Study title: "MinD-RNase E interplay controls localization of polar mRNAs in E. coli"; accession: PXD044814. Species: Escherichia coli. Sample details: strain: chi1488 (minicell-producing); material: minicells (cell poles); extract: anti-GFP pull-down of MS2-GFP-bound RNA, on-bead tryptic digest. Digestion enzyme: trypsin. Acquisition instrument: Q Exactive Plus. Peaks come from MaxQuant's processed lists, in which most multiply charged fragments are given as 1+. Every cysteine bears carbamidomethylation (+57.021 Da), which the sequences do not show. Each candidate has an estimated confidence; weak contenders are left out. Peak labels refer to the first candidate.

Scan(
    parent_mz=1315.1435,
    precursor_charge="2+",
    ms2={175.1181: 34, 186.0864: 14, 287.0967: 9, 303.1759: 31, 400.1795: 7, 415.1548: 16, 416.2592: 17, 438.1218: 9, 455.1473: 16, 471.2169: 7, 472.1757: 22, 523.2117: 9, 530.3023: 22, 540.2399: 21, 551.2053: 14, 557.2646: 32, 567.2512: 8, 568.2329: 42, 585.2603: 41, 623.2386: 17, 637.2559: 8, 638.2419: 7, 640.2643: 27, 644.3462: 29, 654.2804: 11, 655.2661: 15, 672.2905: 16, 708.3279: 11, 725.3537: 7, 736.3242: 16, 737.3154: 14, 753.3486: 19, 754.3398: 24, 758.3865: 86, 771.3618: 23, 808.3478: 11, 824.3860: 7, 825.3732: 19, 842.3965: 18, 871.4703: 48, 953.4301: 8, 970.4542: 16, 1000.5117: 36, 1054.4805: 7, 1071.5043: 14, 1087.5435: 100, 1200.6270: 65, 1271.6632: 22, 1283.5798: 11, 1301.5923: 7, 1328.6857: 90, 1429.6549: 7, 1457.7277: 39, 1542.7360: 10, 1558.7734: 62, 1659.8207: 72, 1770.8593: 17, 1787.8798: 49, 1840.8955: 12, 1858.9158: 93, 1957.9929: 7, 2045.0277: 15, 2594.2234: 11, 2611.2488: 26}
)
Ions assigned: 1087.5435 (y9), 1858.9158 (y17), 1328.6857 (y12), 758.3865 (y6), 1659.8207 (y15), 1200.6270 (y10), 1558.7734 (y14), 1787.8798 (y16), 871.4703 (y7), 568.2329 (b6-NH3), 585.2603 (b6), 1457.7277 (y13), 1000.5117 (y8), 175.1181 (y1), 557.2646 (a6), 303.1759 (y2), 644.3462 (y5), 754.3398 (b8-NH3), 771.3618 (b8), 1271.6632 (y11), 530.3023 (y4), 472.1757 (b5), 753.3486 (b8-H2O), 825.3732 (b9-NH3), 842.3965 (b9), 1770.8593 (y16-NH3), 416.2592 (y3), 455.1473 (b5-NH3), 970.4542 (b10), 415.1548 (b4), 672.2905 (b7), 2045.0277 (y19), 655.2661 (b7-NH3), 186.0864 (b2), 1071.5043 (b11), 1840.8955 (y17-H2O), 1283.5798 (b13-H2O), 654.2804 (b7-H2O), 1542.7360 (b16), 287.0967 (internal-NDG), 953.4301 (b10-NH3), 567.2512 (b6-H2O), 1429.6549 (b15), 1054.4805 (b11-NH3), 824.3860 (b9-H2O), 1301.5923 (b13), 1957.9929 (y18), 471.2169 (internal-EINN), 400.1795 (internal-NDGI)
Plausible peptides: {"NANDGISVAQTTEGALSEINNNLQR": "99%"}
Matched intensity: 87%
From protein: Flagellin (fliC, P04949)
Species: Escherichia coli
Order taken from the database: N1-A2, N3-D4